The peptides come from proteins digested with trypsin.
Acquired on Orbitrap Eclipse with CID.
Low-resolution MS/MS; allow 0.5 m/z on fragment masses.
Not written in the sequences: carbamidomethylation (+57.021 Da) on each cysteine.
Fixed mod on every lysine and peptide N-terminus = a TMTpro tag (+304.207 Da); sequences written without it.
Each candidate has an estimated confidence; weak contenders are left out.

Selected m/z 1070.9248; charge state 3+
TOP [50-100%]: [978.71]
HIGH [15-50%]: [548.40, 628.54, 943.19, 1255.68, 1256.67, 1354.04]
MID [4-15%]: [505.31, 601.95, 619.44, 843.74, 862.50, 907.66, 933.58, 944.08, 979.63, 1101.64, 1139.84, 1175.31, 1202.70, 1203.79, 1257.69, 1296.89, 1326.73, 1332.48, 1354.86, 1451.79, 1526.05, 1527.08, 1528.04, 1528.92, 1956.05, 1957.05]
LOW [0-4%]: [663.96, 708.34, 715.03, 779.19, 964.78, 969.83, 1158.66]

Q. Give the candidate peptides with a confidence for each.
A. AEPPKAPEQEQAAPGPAAGGEAPK (very strong, 99%)

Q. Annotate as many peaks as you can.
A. 505.31 (b2), 548.40 (y2), 601.95 (b6^2), 619.44 (y3), 628.54 (y11^2), 663.96 (y12^2), 715.03 (b8^2), 779.19 (b9^2), 843.74 (b10^2), 862.50 (y6), 907.66 (b11^2), 933.58 (y7), 943.19 (b12^2), 978.71 (b13^2), 1101.64 (y9), 1139.84 (b17^2), 1158.66 (y10), 1175.31 (b18^2), 1202.70 (b6), 1255.68 (y11), 1326.73 (y12), 1332.48 (b22^2), 1354.04 (y22^2), 1956.05 (b13), 1957.05 (b13 isotope)

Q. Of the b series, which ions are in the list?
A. b2, b6, b8, b9, b10, b11, b12, b13, b17, b18 and b22.

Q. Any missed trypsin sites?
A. Number missed: 1, directly after K5.

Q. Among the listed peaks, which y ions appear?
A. y2, y3, y6, y7, y9, y10, y11, y12 and y22.